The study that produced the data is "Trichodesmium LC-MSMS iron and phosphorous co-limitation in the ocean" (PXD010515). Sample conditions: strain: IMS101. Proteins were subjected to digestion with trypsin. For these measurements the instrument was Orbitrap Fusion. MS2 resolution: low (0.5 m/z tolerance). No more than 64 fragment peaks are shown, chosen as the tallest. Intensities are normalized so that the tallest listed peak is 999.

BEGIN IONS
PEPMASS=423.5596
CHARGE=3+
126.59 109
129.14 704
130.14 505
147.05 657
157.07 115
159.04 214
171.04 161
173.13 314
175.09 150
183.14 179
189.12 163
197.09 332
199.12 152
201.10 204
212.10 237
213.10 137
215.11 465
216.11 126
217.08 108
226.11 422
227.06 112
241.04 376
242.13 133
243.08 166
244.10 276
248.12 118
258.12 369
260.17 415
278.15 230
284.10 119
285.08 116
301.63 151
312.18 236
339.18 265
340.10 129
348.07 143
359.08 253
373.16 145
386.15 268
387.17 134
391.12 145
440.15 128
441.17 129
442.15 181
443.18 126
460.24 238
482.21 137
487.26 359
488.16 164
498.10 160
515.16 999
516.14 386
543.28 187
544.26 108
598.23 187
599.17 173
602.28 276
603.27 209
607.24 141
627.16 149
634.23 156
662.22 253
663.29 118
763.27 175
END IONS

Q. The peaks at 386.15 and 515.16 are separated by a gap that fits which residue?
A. Difference 129.01, in line with glutamate (E) (residue mass 129.04).

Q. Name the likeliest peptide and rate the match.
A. TRQEFM[+15.9949]SLIK [0.99]

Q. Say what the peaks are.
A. [(515.16, "b4+"), (129.14, "y1-H2O+"), (147.05, "y1+"), (260.17, "y2+"), (516.14, "b4+ 13C"), (241.04, "b2-NH3+"), (258.12, "b2+"), (386.15, "b3+"), (662.22, "b5+"), (460.24, "y4+"), (442.15, "y7++ or y4-H2O+"), (243.08, "y2-NH3+"), (373.16, "y3+"), (607.24, "y5+"), (663.29, "b5+ 13C")]

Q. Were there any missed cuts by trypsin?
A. 1, after R2.

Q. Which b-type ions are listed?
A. b2, b3, b4 and b5.

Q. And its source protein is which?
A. GTP cyclohydrolase 1 (folE, Q10VY5), residues 197 to 206.

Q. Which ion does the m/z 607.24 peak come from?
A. The identity of the m/z 607.24 peak is y5+: the last 5 residues (MSLIK), charge 1+.